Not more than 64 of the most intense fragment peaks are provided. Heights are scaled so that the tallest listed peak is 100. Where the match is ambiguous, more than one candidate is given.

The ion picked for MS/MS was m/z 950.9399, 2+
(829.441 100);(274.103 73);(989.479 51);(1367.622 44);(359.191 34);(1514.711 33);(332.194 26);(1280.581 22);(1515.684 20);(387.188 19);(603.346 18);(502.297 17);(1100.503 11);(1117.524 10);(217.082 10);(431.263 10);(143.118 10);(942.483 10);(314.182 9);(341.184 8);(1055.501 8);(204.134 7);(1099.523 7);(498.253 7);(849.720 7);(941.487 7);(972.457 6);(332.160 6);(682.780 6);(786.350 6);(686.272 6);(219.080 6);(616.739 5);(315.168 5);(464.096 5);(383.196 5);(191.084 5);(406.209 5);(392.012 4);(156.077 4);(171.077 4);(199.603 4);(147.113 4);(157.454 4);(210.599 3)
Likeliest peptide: TDGIFSYQC(cam)PETAVQGK (0.99)
Formula: C82H125N21O29S | Matched intensity: 78% | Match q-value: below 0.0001 | Observed mass: 1899.865 Da | Stretches of unproven order: T1-D2, P10-E11
Interpreted peaks:
ion	m/z
y(1)	147.113
y(2)	204.134
b(2)	217.082
b(3)	274.103
y(3)-H2O	314.182
y(3)-NH3	315.168
y(3)	332.194
a(4)	359.191
b(4)	387.188
y(4)	431.263
int. PETAV	498.253
y(5)	502.297
y(6)	603.346
y(8)	829.441
y(9)-NH3	972.457
y(9)	989.479
y(10)-H2O	1099.523
y(10)-NH3	1100.503
y(10)	1117.524
y(11)	1280.581
y(12)	1367.622
y(13)	1514.711

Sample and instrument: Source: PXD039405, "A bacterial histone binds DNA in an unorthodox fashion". Conditions of this sample: organism: Bdellovibrio bacteriovorus; material: cells; extract: whole cell extract; method: Q Exactive, HCD, 120 min gradient. The enzyme used for digestion was trypsin. Note that fragmentation was by HCD.